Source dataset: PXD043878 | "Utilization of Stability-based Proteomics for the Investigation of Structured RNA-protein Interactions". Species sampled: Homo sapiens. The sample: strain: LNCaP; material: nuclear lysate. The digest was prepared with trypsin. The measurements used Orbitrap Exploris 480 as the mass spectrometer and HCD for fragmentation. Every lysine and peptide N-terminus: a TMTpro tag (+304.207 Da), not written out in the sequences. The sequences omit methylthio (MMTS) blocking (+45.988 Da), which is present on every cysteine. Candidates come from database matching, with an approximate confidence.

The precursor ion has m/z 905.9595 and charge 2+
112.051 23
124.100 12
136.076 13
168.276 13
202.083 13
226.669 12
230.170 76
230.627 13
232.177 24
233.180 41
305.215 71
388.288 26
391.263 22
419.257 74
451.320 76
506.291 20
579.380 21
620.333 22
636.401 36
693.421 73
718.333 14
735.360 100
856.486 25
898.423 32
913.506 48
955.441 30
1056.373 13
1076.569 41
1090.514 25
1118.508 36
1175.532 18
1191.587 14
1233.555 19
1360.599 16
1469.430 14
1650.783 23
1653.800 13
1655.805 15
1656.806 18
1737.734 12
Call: NSNDYGYGGQK
Match confidence: 0.99
Precursor mass error: -5.4 ppm | Bonds covered: 10 of 10 | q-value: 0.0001 | Taxon: Homo sapiens | Termini: one end was not made by the enzyme | Residues whose order the peaks leave open: none
Ions assigned:
b(4): 735.360
y(1): 451.320
b(1): 419.257
y(4): 693.421
tag ion: 305.215
y(6): 913.506
y(7): 1076.569
y(3): 636.401
b(7): 1118.508
b(5): 898.423
b(6): 955.441
y(5): 856.486
a(7): 1090.514
a(1): 391.263
b(3): 620.333
y(2): 579.380
b(2): 506.291
b(8): 1175.532
b(10): 1360.599
y(8): 1191.587
b(4)-NH3: 718.333
imm Y: 136.076
int. SN: 202.083